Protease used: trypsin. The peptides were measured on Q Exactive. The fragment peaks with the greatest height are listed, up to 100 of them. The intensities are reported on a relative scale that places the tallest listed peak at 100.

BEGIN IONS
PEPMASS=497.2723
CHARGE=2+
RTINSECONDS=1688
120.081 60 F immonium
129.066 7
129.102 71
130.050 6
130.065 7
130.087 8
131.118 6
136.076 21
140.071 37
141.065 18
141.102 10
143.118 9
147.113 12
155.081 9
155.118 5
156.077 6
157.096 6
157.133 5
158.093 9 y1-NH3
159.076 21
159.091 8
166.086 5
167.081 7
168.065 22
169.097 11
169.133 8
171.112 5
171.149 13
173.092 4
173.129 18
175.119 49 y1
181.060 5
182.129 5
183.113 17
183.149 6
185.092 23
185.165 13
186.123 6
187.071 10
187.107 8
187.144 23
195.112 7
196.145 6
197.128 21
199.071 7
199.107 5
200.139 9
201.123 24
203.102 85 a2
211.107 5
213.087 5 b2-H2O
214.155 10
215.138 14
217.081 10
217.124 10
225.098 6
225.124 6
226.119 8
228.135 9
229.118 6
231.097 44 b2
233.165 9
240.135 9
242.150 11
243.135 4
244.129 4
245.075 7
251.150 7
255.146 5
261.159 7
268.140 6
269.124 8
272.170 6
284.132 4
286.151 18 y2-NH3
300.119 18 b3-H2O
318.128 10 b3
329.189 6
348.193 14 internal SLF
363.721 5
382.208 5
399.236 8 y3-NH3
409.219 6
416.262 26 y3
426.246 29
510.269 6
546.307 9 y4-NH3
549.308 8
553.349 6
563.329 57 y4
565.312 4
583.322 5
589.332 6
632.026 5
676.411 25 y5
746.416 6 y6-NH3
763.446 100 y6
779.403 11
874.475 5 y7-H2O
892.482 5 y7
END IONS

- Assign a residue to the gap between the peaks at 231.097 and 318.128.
  A difference of 87.031 is observed; it matches serine (S), residue mass 87.032.

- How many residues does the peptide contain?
  8 residues long.

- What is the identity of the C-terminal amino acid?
  R = arginine.

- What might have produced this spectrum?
  * TESLFLQR - 99%

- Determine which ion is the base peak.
  The ion y6 accounts for m/z 763.446: the last 6 residues (SLFLQR), charge 1+.

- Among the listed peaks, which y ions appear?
  y1, y3, y4, y5, y6 and y7.

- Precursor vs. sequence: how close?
  The theoretical value, m/z 497.2718, yields a relative error of +1.0 ppm.